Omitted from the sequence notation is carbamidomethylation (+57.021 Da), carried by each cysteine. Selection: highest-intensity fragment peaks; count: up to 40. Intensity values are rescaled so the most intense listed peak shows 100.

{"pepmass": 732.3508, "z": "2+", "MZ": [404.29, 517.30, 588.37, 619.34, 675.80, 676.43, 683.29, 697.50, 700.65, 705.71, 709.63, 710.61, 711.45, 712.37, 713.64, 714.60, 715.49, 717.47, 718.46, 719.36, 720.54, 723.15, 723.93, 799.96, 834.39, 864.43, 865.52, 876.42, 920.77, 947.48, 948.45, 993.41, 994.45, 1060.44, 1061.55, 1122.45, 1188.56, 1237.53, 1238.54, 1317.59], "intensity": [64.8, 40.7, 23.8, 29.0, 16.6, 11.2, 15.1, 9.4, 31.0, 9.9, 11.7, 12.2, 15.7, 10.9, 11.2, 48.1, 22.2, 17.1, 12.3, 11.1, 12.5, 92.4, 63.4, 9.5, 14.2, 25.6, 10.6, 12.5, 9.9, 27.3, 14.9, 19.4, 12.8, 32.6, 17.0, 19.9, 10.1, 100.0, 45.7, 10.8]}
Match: IIDEEM[Oxidation]EAIGAEK
Posterior probability: 0.99
Mods: oxidation on M6
Elemental formula: C61H102N14O25S
Intensity explained: 65%
Bonds covered: 11 of 12
Organism: Magallana gigas
Residues the ladder does not order: G10-A11
Explained peaks: {"404.29": "y4+", "517.30": "y5+", "588.37": "y6+", "717.47": "y7+", "864.43": "y8+", "993.41": "y9+", "1122.45": "y10+", "1237.53": "y11+", "619.34": "y11++", "675.80": "y12++", "876.42": "b7+", "947.48": "b8+", "1060.44": "b9+", "1188.56": "b11+", "1317.59": "b12+", "723.15": "prec-H2O++", "865.52": "y8+ isotope", "948.45": "b8+ isotope", "994.45": "y9+ isotope", "1061.55": "b9+ isotope", "1238.54": "y11+ isotope"}

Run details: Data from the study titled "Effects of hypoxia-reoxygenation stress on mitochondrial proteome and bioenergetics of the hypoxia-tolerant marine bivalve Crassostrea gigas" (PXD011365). The sample derives from Magallana gigas. Experimental condition: material: gill mitochondria; extract: phosphoprotein-enriched mitochondrial proteins. Protein digestion was performed with trypsin. Fragment m/z values are accurate only to about 0.5.